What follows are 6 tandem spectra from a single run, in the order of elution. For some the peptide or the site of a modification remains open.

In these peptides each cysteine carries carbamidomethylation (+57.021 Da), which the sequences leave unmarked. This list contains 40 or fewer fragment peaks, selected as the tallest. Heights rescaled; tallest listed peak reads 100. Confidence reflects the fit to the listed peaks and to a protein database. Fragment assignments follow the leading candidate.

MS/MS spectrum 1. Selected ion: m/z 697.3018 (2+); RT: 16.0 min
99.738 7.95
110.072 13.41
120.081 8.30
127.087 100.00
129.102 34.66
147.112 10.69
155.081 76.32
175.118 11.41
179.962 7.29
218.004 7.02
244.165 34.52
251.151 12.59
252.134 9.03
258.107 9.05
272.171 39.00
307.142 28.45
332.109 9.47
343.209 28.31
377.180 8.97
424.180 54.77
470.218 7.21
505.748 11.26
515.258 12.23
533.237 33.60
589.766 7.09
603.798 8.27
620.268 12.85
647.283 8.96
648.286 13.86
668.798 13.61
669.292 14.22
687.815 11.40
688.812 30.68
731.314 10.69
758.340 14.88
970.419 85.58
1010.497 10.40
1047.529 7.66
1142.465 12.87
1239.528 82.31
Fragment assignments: 175.118 is y(1), 272.171 is y(2), 343.209 is y(3), 515.258 is y(5), 758.340 is y(7), 970.419 is y(9), 1142.465 is y(11), 1239.528 is y(12), 620.268 is y(12)++, 668.798 is y(13)++, 155.081 is b(2), 252.134 is b(3), 424.180 is b(5), 127.087 is a(2)
Peptide: GPPGDPDQN[Deamidated]GDAPR, 90%; else GPPGDPDQ[Deamidated]NGDAPR, 5%
These differ only in where the modification sits.
Measured neutral mass: 1392.589 Da

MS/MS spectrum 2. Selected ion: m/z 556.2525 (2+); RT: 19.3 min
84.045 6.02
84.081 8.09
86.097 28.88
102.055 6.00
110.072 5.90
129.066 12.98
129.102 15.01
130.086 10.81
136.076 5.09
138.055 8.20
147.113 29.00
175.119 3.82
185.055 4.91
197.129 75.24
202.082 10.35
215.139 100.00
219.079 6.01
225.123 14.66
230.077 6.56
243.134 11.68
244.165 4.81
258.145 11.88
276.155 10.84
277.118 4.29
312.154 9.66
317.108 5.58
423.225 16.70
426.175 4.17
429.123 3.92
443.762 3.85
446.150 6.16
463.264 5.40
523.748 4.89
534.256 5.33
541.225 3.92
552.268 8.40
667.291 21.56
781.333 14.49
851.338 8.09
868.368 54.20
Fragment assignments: 147.113 is y(1), 276.155 is y(2), 423.225 is y(3), 552.268 is y(4), 667.291 is y(5), 781.333 is y(6), 868.368 is y(7), 243.134 is b(2), 129.102 is y(1)-H2O, 130.086 is y(1)-NH3, 258.145 is y(2)-H2O, 534.256 is y(4)-H2O, 851.338 is y(7)-NH3, 426.175 is y(7)-NH3++, 225.123 is b(2)-H2O, 312.154 is b(3)-H2O, 541.225 is b(5)-H2O, 102.055 is a(1), 215.139 is a(2), 202.082 is internal SN, 230.077 is internal ND, 277.118 is internal EF, 317.108 is internal SND, 446.150 is internal SNDE, 84.045 is imm(E-H2O), 84.081 is imm(K-NH3), 86.097 is imm(L/I)
Peptide: EISNDEFEK via the M+1 peak, 99%
Measured neutral mass: 1110.490 Da (M+1 peak)

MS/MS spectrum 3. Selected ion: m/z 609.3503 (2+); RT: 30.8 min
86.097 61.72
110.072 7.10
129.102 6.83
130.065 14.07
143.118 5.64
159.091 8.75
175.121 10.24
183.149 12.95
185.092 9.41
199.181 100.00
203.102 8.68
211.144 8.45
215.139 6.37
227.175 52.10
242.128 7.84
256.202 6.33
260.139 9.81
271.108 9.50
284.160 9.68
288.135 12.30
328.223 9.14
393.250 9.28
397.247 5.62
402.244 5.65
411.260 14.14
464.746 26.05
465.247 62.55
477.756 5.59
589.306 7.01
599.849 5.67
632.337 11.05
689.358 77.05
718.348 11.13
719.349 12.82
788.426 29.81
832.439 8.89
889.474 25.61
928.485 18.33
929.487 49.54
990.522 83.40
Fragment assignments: 175.121 is y(1), 402.244 is y(3), 632.337 is y(5), 689.358 is y(6), 788.426 is y(7), 889.474 is y(8), 990.522 is y(9), 227.175 is b(2), 328.223 is b(3), 411.260 is b(4)-H2O, 199.181 is a(2), 599.849 is precursor-H2O++, 185.092 is internal TT-H2O, 203.102 is internal TT, 215.139 is internal IT, 86.097 is imm(L/I)
Peptide: IITTVGTELNR via the M+1 peak, 99%
Measured neutral mass: 1216.686 Da (M+1 peak)

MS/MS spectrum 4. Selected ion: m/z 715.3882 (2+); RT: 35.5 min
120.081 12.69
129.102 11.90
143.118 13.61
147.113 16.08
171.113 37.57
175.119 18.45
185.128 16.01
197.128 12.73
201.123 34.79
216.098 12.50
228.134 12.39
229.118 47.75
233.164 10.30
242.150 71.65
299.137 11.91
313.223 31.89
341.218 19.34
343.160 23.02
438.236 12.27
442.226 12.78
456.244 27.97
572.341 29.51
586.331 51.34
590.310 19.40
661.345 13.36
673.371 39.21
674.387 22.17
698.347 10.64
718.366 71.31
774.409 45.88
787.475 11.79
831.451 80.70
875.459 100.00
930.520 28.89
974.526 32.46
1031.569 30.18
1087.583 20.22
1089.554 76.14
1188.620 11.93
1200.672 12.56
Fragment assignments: 147.113 is y(1), 572.341 is y(5), 1087.583 is y(10), 229.118 is b(2), 129.102 is y(1)-H2O, 201.123 is a(2)
Peptide: VELGN[Deamidated]ELTPTQVK via the M+1 peak, 35%; else VELGNELTPTQVK via the M+2 peak, 15%; else LQEALASREKER, 5%
Measured neutral mass: 1428.762 Da (M+1 peak)

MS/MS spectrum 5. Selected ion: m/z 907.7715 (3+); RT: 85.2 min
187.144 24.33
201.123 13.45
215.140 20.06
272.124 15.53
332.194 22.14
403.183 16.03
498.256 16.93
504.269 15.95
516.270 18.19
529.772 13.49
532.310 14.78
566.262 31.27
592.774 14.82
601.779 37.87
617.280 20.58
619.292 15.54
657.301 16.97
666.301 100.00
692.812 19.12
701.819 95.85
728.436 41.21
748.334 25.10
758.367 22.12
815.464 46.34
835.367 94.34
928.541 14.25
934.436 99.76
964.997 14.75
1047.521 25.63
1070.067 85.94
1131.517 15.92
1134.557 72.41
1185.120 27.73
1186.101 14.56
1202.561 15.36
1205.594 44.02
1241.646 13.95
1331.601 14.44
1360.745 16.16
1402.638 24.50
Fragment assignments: 504.269 is y(4), 619.292 is y(5), 748.334 is y(6), 835.367 is y(7), 934.436 is y(8), 1047.521 is y(9), 1134.557 is y(10), 1205.594 is y(11), 215.140 is b(2), 1131.517 is b(10), 566.262 is b(10)++, 1202.561 is b(11), 601.779 is b(11)++, 1331.601 is b(12), 666.301 is b(12)++, 1402.638 is b(13), 701.819 is b(13)++, 758.367 is b(14)++, 592.774 is b(11)-H2O++, 657.301 is b(12)-H2O++, 692.812 is b(13)-H2O++, 187.144 is a(2), 201.123 is internal SL, 272.124 is internal AAE
Peptide: TIGEDHFLM[Oxidation]AAEALASLVSEDDLEK via the M+1 peak, 99%
Measured neutral mass: 2720.293 Da (M+1 peak)

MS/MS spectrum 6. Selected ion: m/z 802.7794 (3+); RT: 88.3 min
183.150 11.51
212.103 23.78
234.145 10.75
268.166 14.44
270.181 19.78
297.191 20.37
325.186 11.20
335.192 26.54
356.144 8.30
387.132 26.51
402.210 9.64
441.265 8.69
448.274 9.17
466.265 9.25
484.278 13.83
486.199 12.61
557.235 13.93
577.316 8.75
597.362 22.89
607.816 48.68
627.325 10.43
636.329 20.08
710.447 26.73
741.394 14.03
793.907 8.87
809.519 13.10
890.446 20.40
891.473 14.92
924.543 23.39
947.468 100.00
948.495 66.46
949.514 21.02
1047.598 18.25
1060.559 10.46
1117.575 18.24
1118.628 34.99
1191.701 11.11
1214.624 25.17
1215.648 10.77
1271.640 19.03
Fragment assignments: 234.145 is y(2), 335.192 is y(3), 448.274 is y(4), 577.316 is y(5), 402.210 is y(7)++, 890.446 is y(8), 947.468 is y(9), 1060.559 is y(10), 1117.575 is y(11), 1214.624 is y(12), 607.816 is y(12)++, 1271.640 is y(13), 636.329 is y(13)++, 741.394 is y(15)++, 270.181 is b(3), 484.278 is b(5), 597.362 is b(6), 710.447 is b(7), 809.519 is b(8), 924.543 is b(9), 1191.701 is b(12), 627.325 is y(13)-H2O++, 466.265 is b(5)-H2O, 212.103 is internal GPG, 268.166 is internal PLG, 325.186 is internal LGPG, 356.144 is internal PEE
Peptide: LGVVDLLVDPLGPGLGSPEEITSK via the M+1 peak, 99%
Measured neutral mass: 2405.316 Da (M+1 peak)

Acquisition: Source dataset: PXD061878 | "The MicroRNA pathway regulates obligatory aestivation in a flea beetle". Taxon: Psylliodes chrysocephalus. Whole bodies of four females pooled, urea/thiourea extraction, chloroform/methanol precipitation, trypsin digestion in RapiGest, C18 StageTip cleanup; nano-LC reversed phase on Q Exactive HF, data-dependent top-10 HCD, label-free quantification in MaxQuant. Conditions of this sample: material: whole body, adult females (pool of 4). Proteolytic enzyme: trypsin. Ions fragmented via HCD.